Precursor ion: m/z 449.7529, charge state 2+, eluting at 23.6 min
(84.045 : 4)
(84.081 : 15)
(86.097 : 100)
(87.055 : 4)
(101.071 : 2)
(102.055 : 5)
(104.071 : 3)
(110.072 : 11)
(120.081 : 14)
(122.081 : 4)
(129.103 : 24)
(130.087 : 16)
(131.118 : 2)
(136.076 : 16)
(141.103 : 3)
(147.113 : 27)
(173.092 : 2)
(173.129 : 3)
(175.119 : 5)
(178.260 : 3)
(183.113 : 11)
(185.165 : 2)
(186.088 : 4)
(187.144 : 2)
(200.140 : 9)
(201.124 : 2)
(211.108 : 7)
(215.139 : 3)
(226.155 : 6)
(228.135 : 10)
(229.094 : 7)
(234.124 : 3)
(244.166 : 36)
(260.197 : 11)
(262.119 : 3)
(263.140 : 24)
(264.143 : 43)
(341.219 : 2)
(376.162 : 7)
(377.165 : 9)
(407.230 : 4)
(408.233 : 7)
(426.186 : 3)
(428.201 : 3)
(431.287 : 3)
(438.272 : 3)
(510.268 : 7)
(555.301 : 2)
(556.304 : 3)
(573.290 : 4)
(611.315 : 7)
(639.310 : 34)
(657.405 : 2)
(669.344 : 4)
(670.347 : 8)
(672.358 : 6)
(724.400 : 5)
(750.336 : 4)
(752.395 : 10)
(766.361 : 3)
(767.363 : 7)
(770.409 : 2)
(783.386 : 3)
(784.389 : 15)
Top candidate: (-17.03)-QRLEELK
P(correct): 0.85
Molecular formula: C39H67N11O13
Mass error: -0.8 ppm
Bond coverage: 3 of 6
Stretches of unproven order: Q1-E4
Labelled peaks: immonium L/I = 86.097, b5 = 639.310, y1 = 147.113, y1-18 = 129.103, y1-17 = 130.087, immonium K-17 = 84.081, y2 = 260.197, b6 = 752.395, b4 = 510.268, a5 = 611.315, a6 = 724.400, immonium E = 102.055, a1 = 84.045, immonium Q = 101.071

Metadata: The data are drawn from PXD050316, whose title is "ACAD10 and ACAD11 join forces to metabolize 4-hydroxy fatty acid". The sample was prepared from Homo sapiens. Recorded for this sample: material: cell lysate affinity pull-down; extract: anti-HA pull-down. Digestion of the proteins employed trypsin. Acquired on Orbitrap Fusion Lumos with HCD.